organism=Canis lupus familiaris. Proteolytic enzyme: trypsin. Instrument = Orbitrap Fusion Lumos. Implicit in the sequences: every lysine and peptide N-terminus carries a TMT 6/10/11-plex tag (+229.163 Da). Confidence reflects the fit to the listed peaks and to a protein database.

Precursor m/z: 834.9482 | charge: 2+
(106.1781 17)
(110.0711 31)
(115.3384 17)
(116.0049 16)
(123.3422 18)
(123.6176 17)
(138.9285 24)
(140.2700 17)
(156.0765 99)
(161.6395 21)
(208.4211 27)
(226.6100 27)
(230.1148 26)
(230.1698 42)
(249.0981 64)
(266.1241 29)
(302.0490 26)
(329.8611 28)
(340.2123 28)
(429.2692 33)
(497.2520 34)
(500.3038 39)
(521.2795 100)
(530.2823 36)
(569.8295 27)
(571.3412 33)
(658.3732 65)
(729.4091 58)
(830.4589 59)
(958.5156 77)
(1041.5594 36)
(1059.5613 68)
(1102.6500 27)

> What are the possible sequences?
QAAASATQTIAAAQH
Estimated probability: 0.98

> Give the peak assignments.
156.0765: y1, 497.2520: y5, 429.2692: b2, 500.3038: b3, 571.3412: b4, 658.3732: b5, 729.4091: b6, 830.4589: b7, 958.5156: b8, 1059.5613: b9, 266.1241: y2-H2O, 1041.5594: b9-H2O, 230.1148: int TQ, 110.0711: imm. H, 230.1698: whole tag

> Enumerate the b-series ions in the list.
b2, b3, b4, b5, b6, b7, b8 and b9.

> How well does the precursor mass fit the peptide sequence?
From the calculated m/z, 834.9470, an error of +1.5 ppm follows.